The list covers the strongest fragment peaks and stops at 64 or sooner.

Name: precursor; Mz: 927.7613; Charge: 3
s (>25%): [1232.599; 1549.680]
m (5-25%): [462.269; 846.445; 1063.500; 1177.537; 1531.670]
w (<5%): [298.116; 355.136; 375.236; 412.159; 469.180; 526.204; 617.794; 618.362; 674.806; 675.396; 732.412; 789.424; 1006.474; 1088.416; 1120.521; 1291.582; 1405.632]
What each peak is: 1232.599 y10+; 1531.670 b16-H2O+; 1549.680 b16+
Best hit: [Acetyl]-SNAGASLATC[Carbamidomethyl]YGPVSAHM[Oxidation]M[Oxidation]AKAENIR
Probability correct: 0.20
Lower-ranked matches: LDFSDVEAQWELNFSDYFAEDLK (0.05); anything else (0.75)
The fragments do not clearly separate these candidates.
Neutral mass: 2780.262 Da

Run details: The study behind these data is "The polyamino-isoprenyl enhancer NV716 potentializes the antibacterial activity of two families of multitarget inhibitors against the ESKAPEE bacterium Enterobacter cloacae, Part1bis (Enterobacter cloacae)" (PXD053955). Derived from Enterobacter cloacae. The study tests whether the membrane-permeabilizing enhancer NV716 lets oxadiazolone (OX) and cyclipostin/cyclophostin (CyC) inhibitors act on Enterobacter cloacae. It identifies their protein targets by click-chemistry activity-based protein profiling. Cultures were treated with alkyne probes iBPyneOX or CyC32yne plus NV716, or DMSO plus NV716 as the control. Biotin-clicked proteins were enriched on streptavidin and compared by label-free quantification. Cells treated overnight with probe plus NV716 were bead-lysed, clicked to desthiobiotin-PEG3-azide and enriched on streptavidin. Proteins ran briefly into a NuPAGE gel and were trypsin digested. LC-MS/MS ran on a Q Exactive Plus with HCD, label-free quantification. Sample conditions: strain: ATCC 23355; material: cell lysate; extract: streptavidin enrichment of click-labelled proteins. Protease for the digest: trypsin. Instrument = Q Exactive Plus. Fragment peaks have been charge-reduced to 1+ wherever their charge could be determined.